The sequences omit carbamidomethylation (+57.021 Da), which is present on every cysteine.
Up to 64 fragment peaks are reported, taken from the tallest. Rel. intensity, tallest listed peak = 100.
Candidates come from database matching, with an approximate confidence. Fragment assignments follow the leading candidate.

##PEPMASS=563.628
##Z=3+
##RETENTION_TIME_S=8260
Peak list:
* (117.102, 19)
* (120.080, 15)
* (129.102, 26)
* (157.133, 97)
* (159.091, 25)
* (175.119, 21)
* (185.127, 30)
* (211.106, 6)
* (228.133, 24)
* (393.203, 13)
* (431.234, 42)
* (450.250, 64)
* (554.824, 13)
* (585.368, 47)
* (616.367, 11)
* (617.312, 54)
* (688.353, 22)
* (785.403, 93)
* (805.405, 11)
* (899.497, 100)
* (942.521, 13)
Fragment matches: y1 +R (175.119) | y4 +GQA (431.234) | y5 +W (617.312) | y6 +A (688.353) | y7 +P (785.403) | y7(2+) (393.203) | b2 +AI (185.127) | b7 (805.405) | a2 (157.133) | imm(F) (120.080) | imm(W) (159.091)
Best match: AIEDTKFVPAWGQAR
Chance of being right: 99%
Calculated mass: 1687.8682 Da
Bond coverage: 7 of 14
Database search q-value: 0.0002
From protein: Isoleucine--tRNA ligase (ileS, Q88Q92)
Residues: 440-454
Protein's organism: Pseudomonas putida
Neutral mass: 1687.862 Da

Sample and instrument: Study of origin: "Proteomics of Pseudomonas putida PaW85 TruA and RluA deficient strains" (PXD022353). The sample comes from Pseudomonas putida KT2440. Experimental condition: strain: PaW85 (KT2440 isogenic); material: whole cells; genotype: rluA deletion; medium: M9 glucose + casamino acids; time: mid-log phase. Proteins were digested with trypsin. Instrument = LTQ Orbitrap XL.